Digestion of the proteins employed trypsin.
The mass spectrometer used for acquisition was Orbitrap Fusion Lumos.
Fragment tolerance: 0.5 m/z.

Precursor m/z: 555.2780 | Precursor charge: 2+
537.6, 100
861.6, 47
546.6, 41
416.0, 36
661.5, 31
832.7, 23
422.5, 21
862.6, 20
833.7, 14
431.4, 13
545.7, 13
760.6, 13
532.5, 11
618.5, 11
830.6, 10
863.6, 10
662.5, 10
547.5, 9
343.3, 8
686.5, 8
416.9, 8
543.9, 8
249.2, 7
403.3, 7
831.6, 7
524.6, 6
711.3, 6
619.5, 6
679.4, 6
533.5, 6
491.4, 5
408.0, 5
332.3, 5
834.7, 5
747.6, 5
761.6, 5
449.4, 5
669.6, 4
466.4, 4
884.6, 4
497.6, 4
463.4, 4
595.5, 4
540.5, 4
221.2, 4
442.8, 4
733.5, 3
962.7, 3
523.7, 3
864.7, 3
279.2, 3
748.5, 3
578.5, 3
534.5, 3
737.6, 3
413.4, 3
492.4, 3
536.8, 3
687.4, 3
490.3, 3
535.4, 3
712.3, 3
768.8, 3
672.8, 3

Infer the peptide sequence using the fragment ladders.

Precursor neutral mass is 1108.541 Da (m/z 555.2780, charge state 2+).

y series, C-terminal end first, starting from the mass of water plus a proton (19.018):
y? 403.3: +384.3 = unidentified residues
y? 532.5: +129.2 = E
y? 661.5: +129.0 = E
y? 760.6: +99.1 = V
y? 861.6: +101.0 = T
y? 962.7: +101.1 = T
Last y ion to whole peptide (MH+): 146.8 = F

b fragments, read from the N-terminus, starting with one proton (1.007):
b2 249.2: +248.2 = possibly F + T, or M(+15.99) + T
b4 449.4: +200.2 = possibly A + E, or C + P, or L/I + S, or T + V
b5 578.5: +129.1 = E

Partial sequence: FTTVEE<384.3>.

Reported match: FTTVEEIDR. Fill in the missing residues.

384.3: IDR, 384.212 by calculation
Total: 1108.540 Da calculated, 1108.541 Da from the precursor.

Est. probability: 99%
Fragment ions: a2 221.2 | b2 249.2 | b3-H2O 332.3 | y3 403.3 | y7-H2O^2+ 422.5 | y7^2+ or b4-H2O 431.4 | b4 449.4 | y4 532.5 | parent-H2O^2+ 546.6 | b5 578.5 | y5 661.5 | y5 isotope 662.5 | y6 760.6 | y6 isotope 761.6 | y7 861.6 | y7 isotope 862.6 | y8 962.7